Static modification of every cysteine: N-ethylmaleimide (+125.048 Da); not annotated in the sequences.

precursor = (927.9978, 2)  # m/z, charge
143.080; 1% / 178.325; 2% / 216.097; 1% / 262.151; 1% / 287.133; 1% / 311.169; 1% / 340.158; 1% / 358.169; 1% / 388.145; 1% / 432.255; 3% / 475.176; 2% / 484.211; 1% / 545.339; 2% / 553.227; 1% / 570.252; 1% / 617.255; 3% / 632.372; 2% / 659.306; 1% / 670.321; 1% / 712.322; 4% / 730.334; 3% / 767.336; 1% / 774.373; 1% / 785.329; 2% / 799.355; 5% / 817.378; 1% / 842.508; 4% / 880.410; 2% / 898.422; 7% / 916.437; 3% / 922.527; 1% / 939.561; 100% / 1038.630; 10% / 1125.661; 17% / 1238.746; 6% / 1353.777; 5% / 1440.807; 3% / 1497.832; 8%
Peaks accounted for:
262.151,y2 +SR
432.255,y4 +GL
545.339,y5 +L
632.372,y6 +S
842.508,y8 +PL
939.561,y9 +P
1038.630,y10 +V
1125.661,y11 +S
1238.746,y12 +L
1353.777,y13 +D
1440.807,y14 +S
1497.832,y15 +G
143.080,b2 +AA
358.169,b4 +SQ
617.255,b7 +GSD
730.334,b8 +L
916.437,b10 +SV
922.527,y9-NH3
340.158,b4-H2O
484.211,b6-H2O
712.322,b8-H2O
799.355,b9-H2O
898.422,b10-H2O
216.097,internal-SQ
287.133,internal-ASQ
388.145,internal-QGSD
Leading candidate: AASQGSDLSVPPLSLGLSR
Posterior probability: 99%
Chemical formula: C79H135N23O28; Theoretical neutral mass: 1853.9847 Da; Bonds covered: 13 of 18; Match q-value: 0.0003; Residues the ladder does not order: S3-Q4, P12-L13, G16-L17, S18-R19

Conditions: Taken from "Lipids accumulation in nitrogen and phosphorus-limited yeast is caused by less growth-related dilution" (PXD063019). The study covers Yarrowia lipolytica and Rhodotorula toruloides. Experimental condition: strain: IFO0880; material: cells; method: label-free data-dependent acquisition, Orbitrap Fusion Lumos. Protease for the digest: trypsin. Fragmentation type: HCD.